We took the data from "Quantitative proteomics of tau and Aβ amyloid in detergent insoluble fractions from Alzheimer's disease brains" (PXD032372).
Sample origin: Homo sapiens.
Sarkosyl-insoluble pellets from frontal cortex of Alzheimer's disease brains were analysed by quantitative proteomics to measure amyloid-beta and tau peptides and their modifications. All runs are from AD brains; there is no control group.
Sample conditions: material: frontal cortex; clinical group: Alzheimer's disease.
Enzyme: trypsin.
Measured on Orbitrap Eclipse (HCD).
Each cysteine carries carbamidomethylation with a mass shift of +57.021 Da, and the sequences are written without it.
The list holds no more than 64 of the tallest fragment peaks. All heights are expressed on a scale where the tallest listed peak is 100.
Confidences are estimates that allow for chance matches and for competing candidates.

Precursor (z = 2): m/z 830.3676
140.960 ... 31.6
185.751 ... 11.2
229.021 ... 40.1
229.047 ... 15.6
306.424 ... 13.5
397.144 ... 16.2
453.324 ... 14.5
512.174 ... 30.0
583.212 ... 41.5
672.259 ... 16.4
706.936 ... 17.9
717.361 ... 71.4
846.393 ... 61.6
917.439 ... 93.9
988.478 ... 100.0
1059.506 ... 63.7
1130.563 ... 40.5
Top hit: EGGGGGDAAAAEGGAGAAASR [90%]
Modified residues: none | Elemental formula: C63H102N24O29 | Share of listed intensity explained: 79% | Bond coverage: 6 of 20 | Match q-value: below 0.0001 | Organism: Homo sapiens | Measured neutral mass: 1658.721 Da
Fragment ions:
- b6-H2O, 397.144
- b7-H2O, 512.174
- b8-H2O, 583.212
- b9, 672.259
- y9, 717.361
- y10, 846.393
- y11, 917.439
- y12, 988.478
- y13, 1059.506
- y14, 1130.563